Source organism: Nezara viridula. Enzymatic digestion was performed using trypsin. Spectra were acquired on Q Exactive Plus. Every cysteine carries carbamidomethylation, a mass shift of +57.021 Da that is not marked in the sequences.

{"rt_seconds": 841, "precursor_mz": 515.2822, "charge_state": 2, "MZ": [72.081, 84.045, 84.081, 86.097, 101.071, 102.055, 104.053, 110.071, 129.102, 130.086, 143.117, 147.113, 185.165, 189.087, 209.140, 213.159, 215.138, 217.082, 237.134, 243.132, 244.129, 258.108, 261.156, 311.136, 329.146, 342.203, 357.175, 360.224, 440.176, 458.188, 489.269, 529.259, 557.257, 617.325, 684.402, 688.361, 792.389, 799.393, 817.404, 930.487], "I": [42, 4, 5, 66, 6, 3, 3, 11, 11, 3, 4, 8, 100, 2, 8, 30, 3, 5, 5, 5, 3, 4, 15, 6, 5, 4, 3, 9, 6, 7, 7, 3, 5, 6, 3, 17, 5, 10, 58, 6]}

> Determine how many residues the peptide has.
It has 9 residues.

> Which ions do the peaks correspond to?
72.08 = Imm-V | 84.05 = Imm-E-H2O | 84.08 = Imm-K-NH3 | 86.10 = Imm-L/I | 101.07 = Imm-Q | 102.06 = Imm-E | 129.10 = y1-H2O | 130.09 = y1-NH3 | 147.11 = y1 | 185.17 = a2 | 213.16 = b2 | 215.14 = IE-CO internal | 243.13 = IE internal | 244.13 = y2-NH3 | 258.11 = QE internal | 261.16 = y2 | 311.14 = EAQ-H2O internal | 329.15 = EAQ internal | 342.20 = b3 | 357.18 = QEV internal | 360.22 = y3 | 458.19 = EAQE internal | 489.27 = y4 | 617.33 = y5 | 688.36 = y6 | 799.39 = y7-H2O | 817.40 = y7 | 930.49 = y8

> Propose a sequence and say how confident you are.
1. VIEAQEVNK (high, 99%)

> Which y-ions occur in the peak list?
y1, y2, y3, y4, y5, y6, y7 and y8.